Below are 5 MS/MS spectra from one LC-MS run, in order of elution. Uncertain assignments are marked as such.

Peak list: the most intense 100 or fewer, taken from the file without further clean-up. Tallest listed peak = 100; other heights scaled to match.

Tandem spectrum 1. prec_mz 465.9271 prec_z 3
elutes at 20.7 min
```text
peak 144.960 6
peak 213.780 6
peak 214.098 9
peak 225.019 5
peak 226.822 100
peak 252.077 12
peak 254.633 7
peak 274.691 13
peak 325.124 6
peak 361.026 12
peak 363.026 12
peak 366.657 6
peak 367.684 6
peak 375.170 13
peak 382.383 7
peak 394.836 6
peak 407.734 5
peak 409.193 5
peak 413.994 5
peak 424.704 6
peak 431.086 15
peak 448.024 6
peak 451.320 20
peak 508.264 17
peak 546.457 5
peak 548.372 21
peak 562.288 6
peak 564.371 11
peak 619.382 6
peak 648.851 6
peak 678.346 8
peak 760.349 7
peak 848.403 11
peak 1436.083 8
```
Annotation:
* 451.320 = y1
* 548.372 = y2
* 274.691 = y2^2
* 648.851 = y8^2
* 508.264 = b4
* 254.633 = b4^2
* 367.684 = b6^2
* 848.403 = b7
* 424.704 = b7^2
* 409.193 = internal-HRD
Rank 1: VHRDPENPK(+304.21)
Confidence: very high, 99%
Cleavages seen: 5 of 8

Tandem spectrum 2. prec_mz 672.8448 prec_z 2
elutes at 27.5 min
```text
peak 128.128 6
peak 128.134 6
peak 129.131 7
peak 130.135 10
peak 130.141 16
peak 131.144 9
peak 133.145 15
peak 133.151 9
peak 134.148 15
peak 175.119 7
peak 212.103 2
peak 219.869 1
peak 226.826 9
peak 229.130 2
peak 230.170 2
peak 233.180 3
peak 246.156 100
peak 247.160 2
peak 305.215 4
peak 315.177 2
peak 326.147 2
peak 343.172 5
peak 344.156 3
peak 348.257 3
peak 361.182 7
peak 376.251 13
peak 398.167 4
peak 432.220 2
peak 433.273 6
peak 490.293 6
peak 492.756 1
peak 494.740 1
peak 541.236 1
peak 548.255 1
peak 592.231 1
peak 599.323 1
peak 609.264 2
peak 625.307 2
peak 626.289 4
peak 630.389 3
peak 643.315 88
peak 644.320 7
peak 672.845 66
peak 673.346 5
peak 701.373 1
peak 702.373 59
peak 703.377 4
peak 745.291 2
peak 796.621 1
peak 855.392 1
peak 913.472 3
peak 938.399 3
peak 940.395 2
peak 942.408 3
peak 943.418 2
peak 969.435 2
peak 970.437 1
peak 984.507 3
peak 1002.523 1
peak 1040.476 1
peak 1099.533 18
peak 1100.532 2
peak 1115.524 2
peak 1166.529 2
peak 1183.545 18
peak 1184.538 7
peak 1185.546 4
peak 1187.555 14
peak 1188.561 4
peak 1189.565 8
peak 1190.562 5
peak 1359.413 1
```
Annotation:
* 175.119 = y1
* 246.156 = y2
* 361.182 = y3
* 432.220 = y4
* 643.315 = y6
* 855.392 = y8
* 969.435 = y10
* 376.251 = b1
* 433.273 = b2
* 490.293 = b3
* 702.373 = b5
* 913.472 = b7
* 984.507 = b8
* 1099.533 = b9
* 229.130 = y2-NH3
* 343.172 = y3-H2O
* 344.156 = y3-NH3
* 626.289 = y6-NH3
* 348.257 = a1
* 672.845 = prec^2
* 212.103 = internal-PN
* 398.167 = internal-DPNA
* 305.215 = intact tag
* 128.128 = reporter
* 128.134 = reporter
* 129.131 = reporter
* 130.135 = reporter
* 130.141 = reporter
* 131.144 = reporter
* 133.145 = reporter
* 133.151 = reporter
* 134.148 = reporter
* 247.160 = y2 isotope
* 644.320 = y6 isotope
* 673.346 = prec^2 isotope
* 703.377 = b5 isotope
* 970.437 = y10 isotope
* 1100.532 = b9 isotope
Rank 1: (+304.21)-AGGPDPNAN(+0.98)AR
Confidence: very high, 99%
Cleavages seen: 8 of 10

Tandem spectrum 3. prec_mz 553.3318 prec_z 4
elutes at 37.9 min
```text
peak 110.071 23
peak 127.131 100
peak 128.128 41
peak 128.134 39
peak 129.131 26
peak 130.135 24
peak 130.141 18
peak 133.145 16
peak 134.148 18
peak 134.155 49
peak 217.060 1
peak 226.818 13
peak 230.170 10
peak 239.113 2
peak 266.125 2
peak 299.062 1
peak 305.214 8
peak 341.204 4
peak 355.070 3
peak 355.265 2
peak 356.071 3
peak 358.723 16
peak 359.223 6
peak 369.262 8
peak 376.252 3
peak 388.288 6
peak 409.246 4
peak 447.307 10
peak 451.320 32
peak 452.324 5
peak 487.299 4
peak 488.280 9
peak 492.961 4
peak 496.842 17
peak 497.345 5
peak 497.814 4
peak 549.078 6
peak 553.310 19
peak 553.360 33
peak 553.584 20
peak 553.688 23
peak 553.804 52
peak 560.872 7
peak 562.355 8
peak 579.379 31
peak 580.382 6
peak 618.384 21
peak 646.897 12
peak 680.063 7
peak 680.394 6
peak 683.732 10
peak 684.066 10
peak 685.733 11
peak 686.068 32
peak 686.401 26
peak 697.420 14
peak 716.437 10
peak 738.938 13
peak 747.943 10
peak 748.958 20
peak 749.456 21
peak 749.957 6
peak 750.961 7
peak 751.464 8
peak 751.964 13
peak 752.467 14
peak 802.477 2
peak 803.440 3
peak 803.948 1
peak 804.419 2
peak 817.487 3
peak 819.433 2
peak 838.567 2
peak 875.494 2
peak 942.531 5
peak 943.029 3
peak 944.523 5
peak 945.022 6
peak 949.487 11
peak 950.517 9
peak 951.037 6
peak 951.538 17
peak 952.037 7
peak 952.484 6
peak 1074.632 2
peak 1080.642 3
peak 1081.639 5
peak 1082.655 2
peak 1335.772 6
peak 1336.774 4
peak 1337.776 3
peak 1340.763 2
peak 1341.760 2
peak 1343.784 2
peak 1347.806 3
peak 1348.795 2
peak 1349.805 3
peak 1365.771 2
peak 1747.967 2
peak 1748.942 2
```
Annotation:
* 451.320 = y1
* 579.379 = y2
* 716.437 = y3
* 358.723 = y3^2
* 817.487 = y4
* 409.246 = y4^2
* 488.280 = y6^2
* 369.262 = b1^2
* 447.307 = b3^2
* 496.842 = b4^2
* 560.872 = b5^2
* 618.384 = b6^2
* 646.897 = b7^2
* 697.420 = b8^2
* 747.943 = b9^2
* 562.355 = y2-NH3
* 738.938 = b9-H2O^2
* 549.078 = prec-NH3^4
* 239.113 = internal-TH
* 266.125 = internal-HQ
* 110.071 = H immonium
* 305.214 = intact tag
* 127.131 = reporter
* 128.128 = reporter
* 128.134 = reporter
* 129.131 = reporter
* 130.135 = reporter
* 130.141 = reporter
* 133.145 = reporter
* 134.148 = reporter
* 134.155 = reporter
* 359.223 = y3^2 isotope
* 452.324 = y1 isotope
* 497.345 = b4^2 isotope
* 580.382 = y2 isotope
Rank 1: (+304.21)-K(+304.21)VGVQN(+0.98)GTTHQK(+304.21)
Confidence: very high, 99%
Cleavages seen: 10 of 11

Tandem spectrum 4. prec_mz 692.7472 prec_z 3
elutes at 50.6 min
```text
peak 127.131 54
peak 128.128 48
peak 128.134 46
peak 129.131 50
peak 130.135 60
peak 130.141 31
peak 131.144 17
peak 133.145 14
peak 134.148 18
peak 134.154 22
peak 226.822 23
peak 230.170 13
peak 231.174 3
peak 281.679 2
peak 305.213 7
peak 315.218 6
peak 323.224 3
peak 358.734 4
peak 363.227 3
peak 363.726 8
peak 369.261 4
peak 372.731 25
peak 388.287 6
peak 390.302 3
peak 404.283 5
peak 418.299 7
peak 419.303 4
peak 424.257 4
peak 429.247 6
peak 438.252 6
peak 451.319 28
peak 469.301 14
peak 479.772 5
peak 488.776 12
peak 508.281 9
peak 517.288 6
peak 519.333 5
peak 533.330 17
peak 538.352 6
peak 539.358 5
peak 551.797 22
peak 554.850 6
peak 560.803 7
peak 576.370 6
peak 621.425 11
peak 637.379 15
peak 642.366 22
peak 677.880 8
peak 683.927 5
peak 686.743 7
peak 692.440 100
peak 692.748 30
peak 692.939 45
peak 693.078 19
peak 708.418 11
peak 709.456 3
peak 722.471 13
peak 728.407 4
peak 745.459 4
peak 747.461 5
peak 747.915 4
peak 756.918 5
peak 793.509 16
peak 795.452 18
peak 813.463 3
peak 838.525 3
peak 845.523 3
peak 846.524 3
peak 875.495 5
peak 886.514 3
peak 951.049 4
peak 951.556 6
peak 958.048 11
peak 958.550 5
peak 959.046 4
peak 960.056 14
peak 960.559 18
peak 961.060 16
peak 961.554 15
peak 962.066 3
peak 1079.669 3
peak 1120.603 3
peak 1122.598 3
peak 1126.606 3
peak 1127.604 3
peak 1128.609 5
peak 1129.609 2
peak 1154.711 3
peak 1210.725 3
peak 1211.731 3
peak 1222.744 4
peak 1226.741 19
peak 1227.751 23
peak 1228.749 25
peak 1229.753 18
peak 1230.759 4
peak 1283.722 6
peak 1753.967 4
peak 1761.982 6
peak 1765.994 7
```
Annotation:
* 451.319 = y1
* 621.425 = y3
* 722.471 = y4
* 793.509 = y5
* 369.261 = b1^2
* 469.301 = b3^2
* 533.330 = b4^2
* 1283.722 = b5
* 642.366 = b5^2
* 677.880 = b6^2
* 728.407 = b7^2
* 756.918 = b8^2
* 813.463 = b9^2
* 747.915 = b8-H2O^2
* 686.743 = prec-H2O^3
* 692.748 = prec^3
* 305.213 = intact tag
* 127.131 = reporter
* 128.128 = reporter
* 128.134 = reporter
* 129.131 = reporter
* 130.135 = reporter
* 130.141 = reporter
* 131.144 = reporter
* 133.145 = reporter
* 134.148 = reporter
* 134.154 = reporter
* 693.078 = prec^3 isotope
Rank 1: (+304.21)-K(+304.21)AEQW(+31.99)ATGLK(+304.21)
Confidence: high, 90%
Cleavages seen: 8 of 9

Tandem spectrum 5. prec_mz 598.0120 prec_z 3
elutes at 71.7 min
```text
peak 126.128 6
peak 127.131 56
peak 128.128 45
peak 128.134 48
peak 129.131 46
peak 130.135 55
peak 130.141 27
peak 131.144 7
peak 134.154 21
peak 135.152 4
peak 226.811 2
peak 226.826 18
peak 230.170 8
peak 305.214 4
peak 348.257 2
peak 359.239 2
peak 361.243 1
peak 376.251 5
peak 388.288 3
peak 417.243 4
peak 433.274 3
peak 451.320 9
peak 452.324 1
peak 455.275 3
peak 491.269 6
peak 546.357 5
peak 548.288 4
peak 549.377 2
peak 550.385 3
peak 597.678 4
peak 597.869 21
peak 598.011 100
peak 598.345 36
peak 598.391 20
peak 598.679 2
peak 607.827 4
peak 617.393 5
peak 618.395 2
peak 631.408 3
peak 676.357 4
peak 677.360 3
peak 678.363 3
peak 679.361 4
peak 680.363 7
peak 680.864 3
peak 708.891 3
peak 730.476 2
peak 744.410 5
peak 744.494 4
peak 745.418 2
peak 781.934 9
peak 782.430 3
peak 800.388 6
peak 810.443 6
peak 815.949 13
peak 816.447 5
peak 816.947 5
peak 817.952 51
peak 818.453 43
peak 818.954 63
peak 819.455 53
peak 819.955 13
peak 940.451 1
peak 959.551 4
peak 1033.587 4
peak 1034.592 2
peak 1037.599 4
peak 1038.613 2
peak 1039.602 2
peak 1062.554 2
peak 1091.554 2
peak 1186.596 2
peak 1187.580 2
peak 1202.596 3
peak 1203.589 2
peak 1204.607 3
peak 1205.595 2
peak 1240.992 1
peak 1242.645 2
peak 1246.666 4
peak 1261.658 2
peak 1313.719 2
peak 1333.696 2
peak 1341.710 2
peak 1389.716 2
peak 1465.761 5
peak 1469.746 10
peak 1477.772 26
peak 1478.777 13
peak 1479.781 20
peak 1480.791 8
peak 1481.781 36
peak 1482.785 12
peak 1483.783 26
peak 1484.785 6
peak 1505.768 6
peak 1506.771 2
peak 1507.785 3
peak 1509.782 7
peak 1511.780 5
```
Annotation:
* 451.320 = y1
* 550.385 = y2
* 1062.554 = y6
* 1246.666 = y8
* 708.891 = y10^2
* 376.251 = b1
* 433.274 = b2
* 546.357 = b3
* 617.393 = b4
* 730.476 = b5
* 1242.645 = b9
* 1341.710 = b10
* 348.257 = a1
* 1313.719 = a10
* 598.011 = prec^3
* 305.214 = intact tag
* 126.128 = reporter
* 127.131 = reporter
* 128.128 = reporter
* 128.134 = reporter
* 129.131 = reporter
* 130.135 = reporter
* 130.141 = reporter
* 131.144 = reporter
* 134.154 = reporter
* 135.152 = reporter
* 452.324 = y1 isotope
* 598.345 = prec^3 isotope
* 598.679 = prec^3 2nd isotope
* 618.395 = b4 isotope
Rank 1: (+304.21)-AGIALNDNFVK(+304.21) plus a sodium ion in place of a proton (+21.982 Da), site not determined
Confidence: low, 40%

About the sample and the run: Digested with trypsin. Acquired on Orbitrap Fusion Lumos.